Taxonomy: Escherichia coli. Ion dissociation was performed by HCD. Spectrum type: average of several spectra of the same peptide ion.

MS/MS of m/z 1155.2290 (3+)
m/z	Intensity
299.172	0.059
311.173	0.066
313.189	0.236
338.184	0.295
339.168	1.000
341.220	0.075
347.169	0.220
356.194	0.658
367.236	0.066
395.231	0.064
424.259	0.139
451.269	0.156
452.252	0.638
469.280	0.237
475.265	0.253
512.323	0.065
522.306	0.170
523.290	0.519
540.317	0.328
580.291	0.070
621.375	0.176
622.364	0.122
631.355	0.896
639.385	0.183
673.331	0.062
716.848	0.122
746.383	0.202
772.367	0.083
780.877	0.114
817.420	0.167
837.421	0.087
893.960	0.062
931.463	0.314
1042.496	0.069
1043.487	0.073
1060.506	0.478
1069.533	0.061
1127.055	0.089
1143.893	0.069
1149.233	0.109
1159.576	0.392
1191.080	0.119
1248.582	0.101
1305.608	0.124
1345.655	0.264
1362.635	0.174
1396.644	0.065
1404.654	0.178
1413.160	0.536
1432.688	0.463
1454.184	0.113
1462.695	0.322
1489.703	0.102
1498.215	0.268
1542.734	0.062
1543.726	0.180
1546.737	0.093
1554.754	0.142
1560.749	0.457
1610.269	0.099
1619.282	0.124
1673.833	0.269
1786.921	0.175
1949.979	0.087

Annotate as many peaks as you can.
y3 = 347.169; y4 = 475.265; y6 = 631.355; y7 = 746.383; y8 = 817.420; y9 = 931.463; y10 = 1060.506; y11 = 1159.576; y11++ = 580.291; y12 = 1345.655; y12++ = 673.331; y13 = 1432.688; y13++ = 716.848; y14 = 1560.749; y14++ = 780.877; y15 = 1673.833; y15++ = 837.421; y16 = 1786.921; y16++ = 893.960; y17 = 1949.979; y19++ = 1069.533; y21++ = 1191.080; y22++ = 1248.582; y23++ = 1305.608; y24++ = 1362.635; y25++ = 1413.160; y26++ = 1462.695; y27++ = 1498.215; y28++ = 1554.754; b3 = 356.194; b4 = 469.280; b5 = 540.317; b6 = 639.385; y10-H2O = 1042.496; y10-NH3 = 1043.487; y14-H2O = 1542.734; y14-NH3 = 1543.726; y14-NH3++ = 772.367; y25-NH3++ = 1404.654; y26-NH3++ = 1454.184; y27-NH3++ = 1489.703; y29-NH3++ = 1610.269; b3-H2O = 338.184; b3-NH3 = 339.168; b4-H2O = 451.269; b4-NH3 = 452.252; b5-H2O = 522.306; b5-NH3 = 523.290; b6-H2O = 621.375; b6-NH3 = 622.364; b13-NH3 = 1396.644; a5 = 512.323; precursor-H2O+++ = 1149.233; QLA internal = 313.189; VQL internal = 341.220

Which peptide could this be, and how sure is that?
QVQLAVTNNDENSTYLIQSWVENADGVKDGR - very strong, 99%

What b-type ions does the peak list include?
b3, b4, b5 and b6.

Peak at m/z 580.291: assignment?
The annotation at m/z 580.291 is y11++, which stands for the last 11 residues (VENADGVKDGR), charge 2+.

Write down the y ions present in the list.
y3, y4, y6, y7, y8, y9, y10, y11, y12, y13, y14, y15, y16, y17, y19, y21, y22, y23, y24, y25, y26, y27 and y28.